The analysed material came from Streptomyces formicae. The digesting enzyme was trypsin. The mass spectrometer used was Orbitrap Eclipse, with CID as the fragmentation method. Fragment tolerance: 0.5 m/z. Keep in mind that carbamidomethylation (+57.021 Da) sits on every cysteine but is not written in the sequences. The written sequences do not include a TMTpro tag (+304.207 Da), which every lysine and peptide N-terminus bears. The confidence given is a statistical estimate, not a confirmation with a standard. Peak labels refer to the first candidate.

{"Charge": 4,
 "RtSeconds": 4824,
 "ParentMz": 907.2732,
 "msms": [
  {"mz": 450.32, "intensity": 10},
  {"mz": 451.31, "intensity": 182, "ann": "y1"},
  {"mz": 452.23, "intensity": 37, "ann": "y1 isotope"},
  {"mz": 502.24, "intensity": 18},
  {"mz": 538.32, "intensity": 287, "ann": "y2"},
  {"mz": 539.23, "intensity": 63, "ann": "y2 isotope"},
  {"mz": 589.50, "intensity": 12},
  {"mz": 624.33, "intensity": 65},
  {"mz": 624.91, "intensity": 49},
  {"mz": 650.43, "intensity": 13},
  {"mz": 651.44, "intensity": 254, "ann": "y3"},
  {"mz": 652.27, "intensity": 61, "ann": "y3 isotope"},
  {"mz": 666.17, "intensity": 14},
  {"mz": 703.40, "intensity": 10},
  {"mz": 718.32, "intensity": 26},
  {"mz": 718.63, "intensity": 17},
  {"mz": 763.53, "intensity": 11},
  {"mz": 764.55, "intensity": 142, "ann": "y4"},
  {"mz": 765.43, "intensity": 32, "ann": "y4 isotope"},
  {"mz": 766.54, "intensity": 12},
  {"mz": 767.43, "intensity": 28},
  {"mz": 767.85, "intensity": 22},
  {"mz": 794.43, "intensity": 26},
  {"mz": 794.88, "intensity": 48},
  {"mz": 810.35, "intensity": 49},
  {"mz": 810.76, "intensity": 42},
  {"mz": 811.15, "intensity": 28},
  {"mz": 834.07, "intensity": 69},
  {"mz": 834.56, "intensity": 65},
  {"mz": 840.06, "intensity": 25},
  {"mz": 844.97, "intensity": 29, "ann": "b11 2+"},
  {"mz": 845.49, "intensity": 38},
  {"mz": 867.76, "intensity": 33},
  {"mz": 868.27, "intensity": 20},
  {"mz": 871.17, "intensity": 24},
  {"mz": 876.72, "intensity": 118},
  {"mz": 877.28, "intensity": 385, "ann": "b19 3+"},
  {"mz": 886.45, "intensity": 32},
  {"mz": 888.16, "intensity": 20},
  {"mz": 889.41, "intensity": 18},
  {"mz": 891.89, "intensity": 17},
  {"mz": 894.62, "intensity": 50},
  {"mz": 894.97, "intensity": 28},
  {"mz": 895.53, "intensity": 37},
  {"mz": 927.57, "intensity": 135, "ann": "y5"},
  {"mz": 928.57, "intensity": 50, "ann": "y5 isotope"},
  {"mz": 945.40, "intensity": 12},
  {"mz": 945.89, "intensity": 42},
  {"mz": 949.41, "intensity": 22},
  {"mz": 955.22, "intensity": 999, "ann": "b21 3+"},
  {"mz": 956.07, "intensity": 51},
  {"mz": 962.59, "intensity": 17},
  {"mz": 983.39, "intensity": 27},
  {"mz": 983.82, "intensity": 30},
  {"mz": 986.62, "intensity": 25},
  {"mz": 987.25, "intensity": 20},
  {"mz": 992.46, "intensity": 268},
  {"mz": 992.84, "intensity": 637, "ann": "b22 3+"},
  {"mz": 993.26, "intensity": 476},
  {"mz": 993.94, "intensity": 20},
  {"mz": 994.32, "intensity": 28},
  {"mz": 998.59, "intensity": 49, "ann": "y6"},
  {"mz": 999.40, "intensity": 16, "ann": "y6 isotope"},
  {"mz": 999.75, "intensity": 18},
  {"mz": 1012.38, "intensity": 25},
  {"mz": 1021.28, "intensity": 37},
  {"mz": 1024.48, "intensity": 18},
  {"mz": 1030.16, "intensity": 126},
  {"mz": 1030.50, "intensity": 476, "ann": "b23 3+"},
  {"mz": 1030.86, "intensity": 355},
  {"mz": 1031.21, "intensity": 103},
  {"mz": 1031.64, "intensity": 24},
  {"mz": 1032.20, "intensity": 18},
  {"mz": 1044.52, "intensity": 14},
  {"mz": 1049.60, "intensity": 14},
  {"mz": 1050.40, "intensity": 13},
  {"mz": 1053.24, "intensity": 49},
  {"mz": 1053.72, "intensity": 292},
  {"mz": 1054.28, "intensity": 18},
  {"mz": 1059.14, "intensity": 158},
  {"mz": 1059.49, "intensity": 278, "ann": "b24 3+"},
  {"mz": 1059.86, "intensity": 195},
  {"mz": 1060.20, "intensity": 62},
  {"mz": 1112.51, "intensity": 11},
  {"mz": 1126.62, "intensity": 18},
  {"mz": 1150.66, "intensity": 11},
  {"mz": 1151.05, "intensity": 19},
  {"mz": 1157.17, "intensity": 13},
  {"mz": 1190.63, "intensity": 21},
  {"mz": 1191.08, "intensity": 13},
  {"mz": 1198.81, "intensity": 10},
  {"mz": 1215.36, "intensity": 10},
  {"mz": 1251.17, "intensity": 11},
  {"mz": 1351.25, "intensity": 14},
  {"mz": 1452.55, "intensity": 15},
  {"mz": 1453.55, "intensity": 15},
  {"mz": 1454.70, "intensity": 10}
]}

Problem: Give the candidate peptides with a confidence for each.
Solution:
1. GQVIIKPGSVTPHTEFEAQAYILSK: almost certain

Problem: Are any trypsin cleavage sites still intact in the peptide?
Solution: Count: 0.